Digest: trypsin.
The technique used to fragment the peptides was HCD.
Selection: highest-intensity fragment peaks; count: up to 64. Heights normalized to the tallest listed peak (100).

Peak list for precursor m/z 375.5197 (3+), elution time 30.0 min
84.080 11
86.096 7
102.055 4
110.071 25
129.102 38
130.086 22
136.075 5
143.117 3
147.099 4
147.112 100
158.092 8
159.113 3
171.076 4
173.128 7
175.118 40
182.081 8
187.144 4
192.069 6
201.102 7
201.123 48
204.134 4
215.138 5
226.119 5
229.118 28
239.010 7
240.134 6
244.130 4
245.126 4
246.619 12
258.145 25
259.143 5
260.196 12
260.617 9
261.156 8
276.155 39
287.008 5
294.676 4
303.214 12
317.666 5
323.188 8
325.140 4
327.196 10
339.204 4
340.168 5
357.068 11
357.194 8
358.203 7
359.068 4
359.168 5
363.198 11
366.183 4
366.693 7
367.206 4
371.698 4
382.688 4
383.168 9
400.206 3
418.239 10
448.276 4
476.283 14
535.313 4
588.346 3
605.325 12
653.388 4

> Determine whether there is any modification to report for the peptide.
The answer is no.

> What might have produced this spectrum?
HSTGHELSTR, 99%

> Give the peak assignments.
{"imm L/I": 86.096, "imm E": 102.055, "imm H": 110.071, "y1-NH3+": 158.092, "y1+": 175.118, "y2-NH3+": 259.143, "b5++": 260.617, "b6++": 325.140, "y3+": 363.198, "y6++": 371.698, "b4+": 383.168, "y7++": 400.206, "y4+": 476.283, "y5+": 605.325}

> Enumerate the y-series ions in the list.
y1, y3, y4, y5, y6 and y7.

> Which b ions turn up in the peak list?
b4, b5 and b6.